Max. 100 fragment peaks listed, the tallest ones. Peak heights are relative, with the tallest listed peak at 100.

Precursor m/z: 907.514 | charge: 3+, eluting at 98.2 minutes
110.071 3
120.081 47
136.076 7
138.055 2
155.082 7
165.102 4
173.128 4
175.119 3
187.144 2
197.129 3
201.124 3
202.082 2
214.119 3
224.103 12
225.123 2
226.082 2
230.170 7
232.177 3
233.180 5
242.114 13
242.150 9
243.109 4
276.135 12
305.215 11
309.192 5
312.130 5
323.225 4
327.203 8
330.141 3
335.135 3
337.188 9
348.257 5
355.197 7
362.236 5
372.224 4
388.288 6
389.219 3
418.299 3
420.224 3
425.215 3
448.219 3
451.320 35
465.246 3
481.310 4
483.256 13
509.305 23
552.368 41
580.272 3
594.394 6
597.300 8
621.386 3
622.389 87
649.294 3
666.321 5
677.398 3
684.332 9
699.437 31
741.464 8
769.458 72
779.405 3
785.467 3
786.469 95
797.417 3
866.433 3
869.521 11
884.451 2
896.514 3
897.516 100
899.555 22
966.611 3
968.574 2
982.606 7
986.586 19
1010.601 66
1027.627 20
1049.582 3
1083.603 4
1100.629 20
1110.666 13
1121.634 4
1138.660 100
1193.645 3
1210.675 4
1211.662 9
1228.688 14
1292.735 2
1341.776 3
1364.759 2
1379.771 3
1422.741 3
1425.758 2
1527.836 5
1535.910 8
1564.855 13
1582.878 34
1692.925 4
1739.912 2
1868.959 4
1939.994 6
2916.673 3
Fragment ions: 451.320: y1, 552.368: y2, 699.437: y3, 786.469: y4, 899.555: y5, 986.586: y6, 1100.629: y7, 1228.688: y8, 1341.776: y9, 1582.878: y12, 362.236: b1, 509.305: b2, 622.389: b3, 769.458: b4, 897.516: b5, 1010.601: b6, 1138.660: b7, 1292.735: b9, 1379.771: b10, 968.574: y6-H2O, 1083.603: y7-NH3, 1210.675: y8-H2O, 1211.662: y8-NH3, 1564.855: y12-H2O, 1692.925: y13-H2O, 1121.634: b7-NH3, 481.310: a2, 594.394: a3, 741.464: a4, 869.521: a5, 982.606: a6, 1110.666: a7, 155.082: PG internal, 173.128: SI-CO internal, 201.124: SI internal, 202.082: NS internal, 224.103: PGS-H2O internal, 242.114: PGS internal, 242.150: QL internal, 243.109: QN internal, 276.135: FQ internal, 312.130: QNS-H2O internal, 330.141: QNS internal, 355.197: PGSI internal, 389.219: LFQ internal, 483.256: PGSIQ internal, 597.300: PGSIQN internal, 120.081: Imm-F, 305.215: cleaved tag
Sequence: [TMTpro]-GFLFQLQPGSIQNSISFTK[TMTpro]
Estimated confidence: 99%
Modifications: a TMTpro tag on the N-terminus and a TMTpro tag on K19
Calculated mass: 2719.5194 Da
Explained intensity: 83%
Source protein: Transcription termination factor 2, mitochondrial (Mterf2, Q5XIE2)
Location: 253-271
Species: Rattus norvegicus

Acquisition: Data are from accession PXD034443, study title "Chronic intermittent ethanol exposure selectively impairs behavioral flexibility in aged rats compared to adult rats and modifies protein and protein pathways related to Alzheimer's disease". The sample analysed here came from Rattus norvegicus. Sample details: material: hippocampus; time: aged (70 weeks old at start); tmt mix: ethanol gavage and water gavage rats; fraction: 2. Cleaved with trypsin. These spectra were measured on Q Exactive HF.